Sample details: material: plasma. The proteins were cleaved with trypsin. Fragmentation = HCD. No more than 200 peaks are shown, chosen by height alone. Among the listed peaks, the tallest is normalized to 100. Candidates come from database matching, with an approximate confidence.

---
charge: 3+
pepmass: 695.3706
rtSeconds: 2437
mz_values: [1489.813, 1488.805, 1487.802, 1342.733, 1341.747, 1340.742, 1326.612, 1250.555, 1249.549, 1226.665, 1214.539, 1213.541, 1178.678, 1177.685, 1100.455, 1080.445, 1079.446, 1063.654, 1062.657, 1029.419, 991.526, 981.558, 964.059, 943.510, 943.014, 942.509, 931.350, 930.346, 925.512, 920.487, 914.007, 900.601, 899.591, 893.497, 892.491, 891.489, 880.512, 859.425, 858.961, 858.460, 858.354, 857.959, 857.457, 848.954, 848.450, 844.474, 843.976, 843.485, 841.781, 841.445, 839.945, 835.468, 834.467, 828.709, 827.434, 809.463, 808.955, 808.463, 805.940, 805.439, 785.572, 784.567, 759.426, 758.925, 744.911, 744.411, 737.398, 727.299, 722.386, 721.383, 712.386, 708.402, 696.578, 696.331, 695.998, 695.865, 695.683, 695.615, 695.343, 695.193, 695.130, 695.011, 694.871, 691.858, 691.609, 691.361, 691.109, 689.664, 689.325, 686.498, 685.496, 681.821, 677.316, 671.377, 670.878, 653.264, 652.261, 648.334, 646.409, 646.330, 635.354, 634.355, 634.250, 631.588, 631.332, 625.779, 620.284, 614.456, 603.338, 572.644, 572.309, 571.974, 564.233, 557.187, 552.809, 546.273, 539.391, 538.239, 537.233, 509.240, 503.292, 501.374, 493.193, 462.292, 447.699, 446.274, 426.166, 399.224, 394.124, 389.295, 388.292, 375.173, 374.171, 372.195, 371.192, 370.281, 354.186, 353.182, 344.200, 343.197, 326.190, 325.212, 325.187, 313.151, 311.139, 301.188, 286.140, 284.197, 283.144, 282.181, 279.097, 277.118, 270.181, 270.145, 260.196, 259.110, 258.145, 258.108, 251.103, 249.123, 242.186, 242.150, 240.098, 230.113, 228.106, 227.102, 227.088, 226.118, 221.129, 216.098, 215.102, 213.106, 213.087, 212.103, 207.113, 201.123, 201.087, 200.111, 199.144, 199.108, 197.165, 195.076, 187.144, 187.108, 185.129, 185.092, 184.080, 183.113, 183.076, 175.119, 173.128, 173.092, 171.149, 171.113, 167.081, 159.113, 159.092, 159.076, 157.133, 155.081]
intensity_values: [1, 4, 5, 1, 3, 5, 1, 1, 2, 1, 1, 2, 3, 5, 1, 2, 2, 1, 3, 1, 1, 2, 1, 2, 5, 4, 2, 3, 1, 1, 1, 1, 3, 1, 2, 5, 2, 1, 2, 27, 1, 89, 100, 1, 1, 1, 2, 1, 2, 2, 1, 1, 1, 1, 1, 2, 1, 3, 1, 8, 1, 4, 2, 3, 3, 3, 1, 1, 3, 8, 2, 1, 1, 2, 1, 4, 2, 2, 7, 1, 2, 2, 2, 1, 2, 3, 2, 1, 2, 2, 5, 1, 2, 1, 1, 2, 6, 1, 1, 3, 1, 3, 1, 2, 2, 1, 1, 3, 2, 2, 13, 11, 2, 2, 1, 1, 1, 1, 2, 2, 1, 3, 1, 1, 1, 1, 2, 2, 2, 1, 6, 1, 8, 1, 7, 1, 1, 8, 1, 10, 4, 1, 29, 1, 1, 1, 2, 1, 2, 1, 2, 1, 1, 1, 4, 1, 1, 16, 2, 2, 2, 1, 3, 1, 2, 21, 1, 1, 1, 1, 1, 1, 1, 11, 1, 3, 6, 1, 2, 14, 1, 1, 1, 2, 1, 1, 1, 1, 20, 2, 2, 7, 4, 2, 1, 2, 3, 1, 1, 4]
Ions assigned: 157.133 [internal-AL-CO], 171.113 [internal-GI], 173.092 [a_2], 183.076 [b_2-H2O], 184.080 [b_2-H2O isotope], 185.129 [internal-AL], 187.108 [internal-DV-CO], 199.108 [internal-PE-CO], 200.111 [internal-PE-CO isotope], 201.087 [b_2], 215.102 [internal-DV], 227.102 [internal-PE], 228.106 [internal-PE isotope], 230.113 [a_3], 240.098 [b_3-H2O], 242.150 [internal-AGI], 242.186 [y_2-H2O], 249.123 [internal-EF-CO], 251.103 [internal-YD-CO], 258.108 [b_3], 259.110 [b_3 isotope], 260.196 [y_2], 277.118 [internal-EF], 279.097 [internal-YD], 283.144 [internal-FY-CO], 284.197 [internal-VAL], 286.140 [internal-DVA], 311.139 [internal-FY], 343.197 [a_4], 344.200 [a_4 isotope], 353.182 [b_4-H2O], 354.186 [b_4-H2O isotope], 370.281 [y_3-H2O], 371.192 [b_4], 372.195 [b_4 isotope], 374.171 [internal-PEF], 375.173 [internal-PEF isotope], 388.292 [y_3], 389.295 [y_3 isotope], 394.124 [internal-DYD], 399.224 [internal-DVAL], 426.166 [internal-FYD], 493.193 [internal-DYDV], 501.374 [y_4], 537.233 [internal-PEFY], 538.239 [internal-PEFY isotope], 557.187 [internal-YDYD], 614.456 [y_5], 652.261 [internal-PEFYD], 653.264 [internal-PEFYD isotope], 670.878 [y_11++], 671.377 [y_11++ isotope], 685.496 [y_6], 686.498 [y_6 isotope], 744.411 [y_12++], 744.911 [y_12++ isotope], 784.567 [y_7], 785.572 [y_7 isotope], 848.450 [y_14-H2O++], 848.954 [y_14-H2O++ isotope], 857.457 [y_14++], 857.959 [y_14++ isotope], 858.460 [y_14++ 2nd isotope], 858.961 [y_14++ 3rd isotope], 899.591 [y_8], 900.601 [y_8 isotope], 914.007 [y_15++], 942.509 [y_16++], 943.014 [y_16++ isotope], 943.510 [y_16++ 2nd isotope], 1062.657 [y_9], 1063.654 [y_9 isotope], 1177.685 [y_10], 1178.678 [y_10 isotope], 1340.742 [y_11], 1341.747 [y_11 isotope], 1487.802 [y_12], 1488.805 [y_12 isotope], 1489.813 [y_12 2nd isotope]
Best hit: EAGIPEFYDYDVALIKLK
Assignment confidence: 0.99
Also possible: none
Molecular formula: C99H150N20O29 | Theoretical neutral mass: 2083.0878 Da | Precursor mass error: +1.1 ppm | Matched intensity: 64% | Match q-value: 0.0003 | Observed mass: 2083.090 Da
Likely co-fragmented peptide: ASAGLLGAHAAAITAYALTLTK, 3+, precursor 695.73. Ions: 159.076 [b_2], 462.292 [y_4], 646.409 [y_6], 880.512 [y_8], 920.487 [b_11], 981.558 [y_9], 991.526 [b_12]